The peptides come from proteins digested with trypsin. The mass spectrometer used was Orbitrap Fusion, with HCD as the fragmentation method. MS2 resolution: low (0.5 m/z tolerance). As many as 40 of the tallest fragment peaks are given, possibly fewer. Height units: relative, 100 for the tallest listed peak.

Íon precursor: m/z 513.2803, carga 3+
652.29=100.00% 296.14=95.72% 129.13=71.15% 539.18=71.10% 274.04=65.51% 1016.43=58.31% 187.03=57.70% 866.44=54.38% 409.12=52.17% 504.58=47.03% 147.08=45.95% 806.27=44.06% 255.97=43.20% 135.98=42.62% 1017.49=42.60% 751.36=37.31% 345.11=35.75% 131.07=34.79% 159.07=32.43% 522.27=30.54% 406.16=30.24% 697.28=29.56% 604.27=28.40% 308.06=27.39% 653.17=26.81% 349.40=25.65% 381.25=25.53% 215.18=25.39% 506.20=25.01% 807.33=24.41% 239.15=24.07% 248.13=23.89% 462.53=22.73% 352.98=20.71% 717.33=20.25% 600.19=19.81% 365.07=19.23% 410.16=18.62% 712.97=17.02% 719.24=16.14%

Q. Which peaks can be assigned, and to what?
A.
y1	147.08
y2	248.13
y5	604.27
y6	719.24
y7	806.27
y9	1016.43
y13(2+)	712.97
b2	215.18
b4	409.12
b5	522.27
y1-H2O	129.13
a2	187.03
a4	381.25
y7+i	807.33
y9+i	1017.49

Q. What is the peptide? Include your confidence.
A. {"ITGHLPLSDNLETK": 0.99}

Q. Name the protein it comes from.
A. Reticulon (Nogo, Q5JBS0), residues 213 to 226 (not unique: other genes encoding it, 1).

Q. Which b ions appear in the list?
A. b2, b4 and b5.

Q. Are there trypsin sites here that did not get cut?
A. Count: 0.